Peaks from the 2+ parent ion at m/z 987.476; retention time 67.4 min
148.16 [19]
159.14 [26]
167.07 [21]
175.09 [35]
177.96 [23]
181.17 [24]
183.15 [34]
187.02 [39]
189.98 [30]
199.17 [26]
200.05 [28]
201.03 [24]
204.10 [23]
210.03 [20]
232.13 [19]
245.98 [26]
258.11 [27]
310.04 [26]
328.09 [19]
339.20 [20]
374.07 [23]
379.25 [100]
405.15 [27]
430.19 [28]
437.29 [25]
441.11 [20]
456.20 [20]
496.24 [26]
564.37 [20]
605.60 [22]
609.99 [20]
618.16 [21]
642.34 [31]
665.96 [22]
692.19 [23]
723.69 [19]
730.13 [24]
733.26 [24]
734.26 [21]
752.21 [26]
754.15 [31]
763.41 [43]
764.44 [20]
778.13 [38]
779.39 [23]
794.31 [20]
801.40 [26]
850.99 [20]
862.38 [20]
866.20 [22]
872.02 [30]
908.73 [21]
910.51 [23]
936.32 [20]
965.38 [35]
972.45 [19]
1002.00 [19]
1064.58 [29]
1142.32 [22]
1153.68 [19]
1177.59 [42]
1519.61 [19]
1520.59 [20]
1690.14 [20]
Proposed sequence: EPEVDNLLVSDATPDGFR (fairly high)
Modifications: none | Theoretical neutral mass: 1972.9378 Da | Share of listed intensity explained: 28% | Bonds covered: 7 of 17 | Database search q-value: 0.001 | Neutral mass: 1972.937 Da | Cleavage: one end was not made by the enzyme
Annotation: 175.09 is y1; 199.17 is a2; 328.09 is a3; 379.25 is y3; 437.29 is b4-H2O; 763.41 is y7; 764.44 is y7 13C; 779.39 is b7-H2O; 910.51 is b8; 965.38 is y9; 1064.58 is y10; 1177.59 is y11; 1519.61 is y14; 1520.59 is y14 13C

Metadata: Digestion enzyme: trypsin. Fragmentation was done with HCD. Fragment masses are of low resolution, good to about 0.5 m/z.